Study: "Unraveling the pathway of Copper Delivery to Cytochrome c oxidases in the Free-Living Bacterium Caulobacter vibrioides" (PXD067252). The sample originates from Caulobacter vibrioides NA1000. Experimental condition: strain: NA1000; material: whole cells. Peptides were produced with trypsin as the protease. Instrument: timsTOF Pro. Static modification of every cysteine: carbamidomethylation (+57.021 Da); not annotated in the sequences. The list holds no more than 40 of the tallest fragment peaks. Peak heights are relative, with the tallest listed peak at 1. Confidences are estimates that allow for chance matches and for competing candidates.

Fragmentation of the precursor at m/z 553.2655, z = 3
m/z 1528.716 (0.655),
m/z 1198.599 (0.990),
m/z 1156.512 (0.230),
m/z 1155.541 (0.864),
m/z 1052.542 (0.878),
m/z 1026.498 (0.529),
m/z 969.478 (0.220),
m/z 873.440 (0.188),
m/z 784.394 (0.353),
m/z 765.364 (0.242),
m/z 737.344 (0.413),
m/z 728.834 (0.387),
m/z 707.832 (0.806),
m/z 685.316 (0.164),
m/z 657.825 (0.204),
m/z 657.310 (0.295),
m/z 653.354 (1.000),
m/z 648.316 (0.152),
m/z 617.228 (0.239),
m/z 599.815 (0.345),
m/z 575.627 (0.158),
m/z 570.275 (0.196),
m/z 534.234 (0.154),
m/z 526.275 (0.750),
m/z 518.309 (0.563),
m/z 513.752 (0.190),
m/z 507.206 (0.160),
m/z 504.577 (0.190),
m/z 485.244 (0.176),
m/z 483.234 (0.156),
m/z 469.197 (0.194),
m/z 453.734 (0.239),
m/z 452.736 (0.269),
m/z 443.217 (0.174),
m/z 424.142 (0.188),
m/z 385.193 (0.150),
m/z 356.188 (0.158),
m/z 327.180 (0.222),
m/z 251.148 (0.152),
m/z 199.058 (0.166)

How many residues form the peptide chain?
Residue count: 13.

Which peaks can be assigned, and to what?
518.309 -> y4, 452.736 -> y7++, 526.275 -> y8++, 1198.599 -> y9, 599.815 -> y9++, 657.310 -> y10++, 707.832 -> y11++, 1528.716 -> y12, 251.148 -> y4-NH3++, 648.316 -> y10-H2O++

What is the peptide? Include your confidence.
ENTDFFRDDVMIR (confidence 0.90)

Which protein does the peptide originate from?
FkbM methyltransferase family protein (CCNA_01165, A0A0H3C7G3), residues 99 to 111.

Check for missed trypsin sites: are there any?
The chain stayed uncut after R7, which makes 1.

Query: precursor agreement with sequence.
The theoretical m/z is 553.2595, which gives an error of +10.9 ppm.

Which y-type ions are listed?
y4, y7, y8, y9, y10, y11 and y12.